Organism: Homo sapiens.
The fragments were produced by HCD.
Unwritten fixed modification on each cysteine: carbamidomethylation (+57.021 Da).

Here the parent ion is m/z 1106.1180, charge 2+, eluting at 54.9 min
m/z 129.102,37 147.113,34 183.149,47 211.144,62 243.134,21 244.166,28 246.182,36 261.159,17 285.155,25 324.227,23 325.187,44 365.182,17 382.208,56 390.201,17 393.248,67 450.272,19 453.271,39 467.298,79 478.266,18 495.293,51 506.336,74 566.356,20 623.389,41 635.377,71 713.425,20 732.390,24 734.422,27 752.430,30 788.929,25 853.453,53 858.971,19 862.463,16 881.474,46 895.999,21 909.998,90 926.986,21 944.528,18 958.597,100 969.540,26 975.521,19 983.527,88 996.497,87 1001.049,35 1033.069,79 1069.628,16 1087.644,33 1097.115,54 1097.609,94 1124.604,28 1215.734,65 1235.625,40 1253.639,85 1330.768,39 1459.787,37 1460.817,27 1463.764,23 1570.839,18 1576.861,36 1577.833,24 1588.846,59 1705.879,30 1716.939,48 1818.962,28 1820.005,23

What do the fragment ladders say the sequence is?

At charge 2+, a precursor m/z of 1106.1180 gives a neutral mass of 2210.221 Da.

From a start of water plus a proton (19.018), the y ions read from the C-terminal end:
y1 147.113: +128.095 = K
y2 246.182: +99.069 = V
y3 393.248: +147.066 = F
y4 506.336: +113.088 = L/I
y5 635.377: +129.041 = E
y 958.597: +323.220 = an unread stretch
y 1087.644: +129.047 = E
y 1215.734: +128.090 = K
y 1330.768: +115.034 = D
y 1588.846: +258.078 = possibly E + E
y 1716.939: +128.093 = K
Gap between the last y ion and the whole peptide (MH+): 494.29 = an unread stretch

The b ladder begins at 1.007 (a proton) and is read from the N-terminus:
b2 211.144: +210.137 = a gap that could be L/I + P
b3 325.187: +114.043 = N
b4 382.208: +57.021 = G
b5 495.293: +113.085 = L/I
b6 623.389: +128.096 = K
b7 752.430: +129.041 = E
b8 881.474: +129.044 = E
b9 996.497: +115.023 = D
b10 1124.604: +128.107 = K
b11 1253.639: +129.035 = E
b13 1463.764: +210.125 = a gap that could be L/I + P
b14 1576.861: +113.097 = L/I

From these steps alone: <gap 210.137>NGLKEEDKE<gap 210.125>LELFVK. I and L are not distinguished.

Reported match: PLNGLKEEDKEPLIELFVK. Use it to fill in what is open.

The gap of 210.137 is PL, calculated 210.137.
The gap of 210.125 is PL, calculated 210.137.
Calculated mass 2210.220 Da; observed 2210.221 Da.

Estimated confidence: high
Annotation: {"147.113": "y1", "246.182": "y2", "393.248": "y3", "506.336": "y4", "635.377": "y5", "958.597": "y8", "1087.644": "y9", "1215.734": "y10", "1330.768": "y11", "1459.787": "y12", "1588.846": "y13", "1716.939": "y14", "858.971": "y14^2", "1001.049": "y17^2", "211.144": "b2", "325.187": "b3", "382.208": "b4", "495.293": "b5", "623.389": "b6", "752.430": "b7", "881.474": "b8", "996.497": "b9", "1124.604": "b10", "1253.639": "b11", "1463.764": "b13", "732.390": "b13^2", "1576.861": "b14", "788.929": "b14^2", "1705.879": "b15", "853.453": "b15^2", "1818.962": "b16", "909.998": "b16^2", "983.527": "b17^2", "1033.069": "b18^2", "129.102": "y1-H2O", "1069.628": "y9-H2O", "1570.839": "y13-H2O", "365.182": "b4-NH3", "478.266": "b5-NH3", "734.422": "b7-H2O", "1235.625": "b11-H2O", "183.149": "a2", "467.298": "a5", "1097.115": "parent-H2O^2", "1097.609": "parent-NH3^2", "243.134": "internal IE", "261.159": "internal LF", "285.155": "internal LNG", "324.227": "internal PLI", "390.201": "internal ELF", "453.271": "internal EPLI", "566.356": "internal PLIEL", "713.425": "internal PLIELF"}